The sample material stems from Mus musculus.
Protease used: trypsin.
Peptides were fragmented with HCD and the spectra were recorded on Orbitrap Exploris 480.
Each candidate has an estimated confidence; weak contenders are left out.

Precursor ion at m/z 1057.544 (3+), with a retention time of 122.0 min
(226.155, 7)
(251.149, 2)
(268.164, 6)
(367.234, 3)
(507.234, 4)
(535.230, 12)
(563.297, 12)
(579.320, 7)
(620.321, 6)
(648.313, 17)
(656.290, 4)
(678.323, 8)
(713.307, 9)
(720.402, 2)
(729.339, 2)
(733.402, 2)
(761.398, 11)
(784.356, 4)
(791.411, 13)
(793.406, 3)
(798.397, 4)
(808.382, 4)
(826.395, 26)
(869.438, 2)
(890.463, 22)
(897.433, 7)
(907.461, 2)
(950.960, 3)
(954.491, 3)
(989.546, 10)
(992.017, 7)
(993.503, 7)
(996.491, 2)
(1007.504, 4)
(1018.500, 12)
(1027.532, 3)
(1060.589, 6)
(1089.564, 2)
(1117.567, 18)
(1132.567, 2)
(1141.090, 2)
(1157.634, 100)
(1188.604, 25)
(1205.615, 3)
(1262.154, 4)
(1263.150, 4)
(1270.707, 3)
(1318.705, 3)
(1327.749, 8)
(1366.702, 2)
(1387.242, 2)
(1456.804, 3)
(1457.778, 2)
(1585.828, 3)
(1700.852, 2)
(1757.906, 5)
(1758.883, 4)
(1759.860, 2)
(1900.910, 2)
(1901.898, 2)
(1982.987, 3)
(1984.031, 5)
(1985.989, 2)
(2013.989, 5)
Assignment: AYYHLLEQVAPKGDEEGIPAVVIDMSGLR
Match probability: 99%
Molecular formula: C142H224N36O44S; Theoretical neutral mass: 3169.6118 Da; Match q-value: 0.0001; From protein: Plastin-2 (Lcp1, Q61233); Species: Mus musculus; Order not shown by the fragments: A1-Y3, E7-Q8, P11-G13, M25-R29
Explained peaks:
(226.155, 7) int. PK
(251.149, 2) int. HL
(268.164, 6) int. VAP
(367.234, 3) int. PAVV
(507.234, 4) a4
(535.230, 12) b4
(563.297, 12) y5
(579.320, 7) y11²⁺
(620.321, 6) a5
(648.313, 17) b5
(656.290, 4) int. PKGDEE
(678.323, 8) y6
(713.307, 9) unknown
(720.402, 2) unknown
(729.339, 2) unknown
(733.402, 2) a6
(761.398, 11) b6
(784.356, 4) unknown
(791.411, 13) y7
(793.406, 3) b14²⁺
(798.397, 4) unknown
(808.382, 4) unknown
(826.395, 26) unknown
(869.438, 2) unknown
(890.463, 22) unknown
(897.433, 7) unknown
(907.461, 2) unknown
(950.960, 3) b17²⁺
(954.491, 3) unknown
(989.546, 10) y9
(992.017, 7) y19²⁺
(993.503, 7) unknown
(996.491, 2) unknown
(1007.504, 4) b18²⁺
(1018.500, 12) b8
(1027.532, 3) y20²⁺
(1060.589, 6) y10
(1089.564, 2) unknown
(1117.567, 18) b9
(1132.567, 2) b21-NH3²⁺
(1141.090, 2) b21²⁺
(1157.634, 100) y11
(1188.604, 25) b10
(1205.615, 3) y23²⁺
(1262.154, 4) y24²⁺
(1263.150, 4) unknown
(1270.707, 3) y12
(1318.705, 3) y25²⁺
(1327.749, 8) y13
(1366.702, 2) unknown
(1387.242, 2) y26²⁺
(1456.804, 3) y14
(1457.778, 2) unknown
(1585.828, 3) unknown
(1700.852, 2) y16
(1757.906, 5) unknown
(1758.883, 4) unknown
(1759.860, 2) unknown
(1900.910, 2) b17
(1901.898, 2) b17 M+1
(1982.987, 3) unknown
(1984.031, 5) unknown
(1985.989, 2) a18
(2013.989, 5) b18